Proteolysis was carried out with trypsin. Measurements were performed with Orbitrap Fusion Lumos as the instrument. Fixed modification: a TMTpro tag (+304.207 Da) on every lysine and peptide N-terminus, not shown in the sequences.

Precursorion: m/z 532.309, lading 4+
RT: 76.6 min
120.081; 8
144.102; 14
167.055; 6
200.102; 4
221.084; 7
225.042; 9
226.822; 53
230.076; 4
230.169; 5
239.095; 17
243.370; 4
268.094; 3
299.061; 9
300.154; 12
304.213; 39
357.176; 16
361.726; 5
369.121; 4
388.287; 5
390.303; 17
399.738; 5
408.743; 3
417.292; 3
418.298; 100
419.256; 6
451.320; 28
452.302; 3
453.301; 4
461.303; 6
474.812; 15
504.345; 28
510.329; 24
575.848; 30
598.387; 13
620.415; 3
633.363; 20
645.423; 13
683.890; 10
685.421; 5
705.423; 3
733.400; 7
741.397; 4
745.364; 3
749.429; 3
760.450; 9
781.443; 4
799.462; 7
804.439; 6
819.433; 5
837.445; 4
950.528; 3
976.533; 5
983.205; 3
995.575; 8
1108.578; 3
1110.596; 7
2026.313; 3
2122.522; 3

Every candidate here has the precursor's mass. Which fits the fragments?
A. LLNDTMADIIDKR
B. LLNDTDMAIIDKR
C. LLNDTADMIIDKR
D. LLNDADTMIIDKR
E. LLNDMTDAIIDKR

Answer: B

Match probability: 0.99
Peak identities:
- y2^2 +KR, 304.213
- y3^2 +D, 361.726
- y5^2 +II, 474.812
- y6^2 +A, 510.329
- y7^2 +M, 575.848
- y8^2 +D, 633.363
- y9^2 +T, 683.890
- y10^2 +D, 741.397
- b1 +L, 418.298
- b3 +LN, 645.423
- b4 +D, 760.450
- b6 +TD, 976.533
- y3-NH3, 705.423
- a1, 390.303
- ND internal, 230.076